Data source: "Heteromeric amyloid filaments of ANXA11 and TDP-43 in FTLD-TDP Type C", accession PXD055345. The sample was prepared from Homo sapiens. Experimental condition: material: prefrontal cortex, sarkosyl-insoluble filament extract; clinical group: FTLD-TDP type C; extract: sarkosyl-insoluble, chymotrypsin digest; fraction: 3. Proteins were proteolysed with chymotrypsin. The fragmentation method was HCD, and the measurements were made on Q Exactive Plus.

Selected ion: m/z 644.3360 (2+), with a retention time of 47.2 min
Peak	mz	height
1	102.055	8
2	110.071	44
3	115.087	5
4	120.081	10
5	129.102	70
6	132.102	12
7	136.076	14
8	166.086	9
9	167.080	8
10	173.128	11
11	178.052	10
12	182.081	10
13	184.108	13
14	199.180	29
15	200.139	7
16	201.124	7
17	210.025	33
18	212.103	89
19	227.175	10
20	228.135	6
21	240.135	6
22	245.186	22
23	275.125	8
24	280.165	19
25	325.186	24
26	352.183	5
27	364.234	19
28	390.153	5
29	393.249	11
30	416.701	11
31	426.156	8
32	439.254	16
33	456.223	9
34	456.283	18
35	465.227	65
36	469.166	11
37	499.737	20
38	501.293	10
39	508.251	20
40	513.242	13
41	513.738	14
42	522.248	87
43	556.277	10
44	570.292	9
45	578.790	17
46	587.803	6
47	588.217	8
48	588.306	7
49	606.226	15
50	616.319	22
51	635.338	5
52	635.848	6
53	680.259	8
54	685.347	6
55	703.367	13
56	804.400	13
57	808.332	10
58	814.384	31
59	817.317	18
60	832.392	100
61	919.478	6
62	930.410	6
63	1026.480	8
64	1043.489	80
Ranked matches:
#1 IIHHDSEPNLL	0.99
Formula: C57H90N16O18
Monoisotopic mass: 1286.6619 Da
Explained intensity: 67%
Cleavages seen: 9 of 10
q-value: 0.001
Protein: AP-2 complex subunit alpha-2 (AP2A2, O94973)
Protein's organism: Homo sapiens
Precursor neutral mass: 1286.657 Da
Ion assignments:
immonium E: 102.06
immonium H: 110.07
y1: 132.10
internal PN-CO: 184.11
a2: 199.18
internal NL-CO: 200.14
internal PN: 212.10
b2: 227.18
internal NL: 228.14
y2: 245.19
internal HH: 275.13
internal PNL: 325.19
b6^2: 352.18
b3: 364.23
internal HHD: 390.15
b7^2: 416.70
y4-NH3: 439.25
b8-H2O^2: 456.22
y4: 456.28
b8^2: 465.23
internal HDSE: 469.17
b4: 501.29
b9-H2O^2: 513.24
b9-NH3^2: 513.74
b9^2: 522.25
b10^2: 578.79
b5: 616.32
p-H2O^2: 635.34
b6-H2O: 685.35
a7: 804.40
b7-H2O: 814.38
b7: 832.39
b9: 1043.49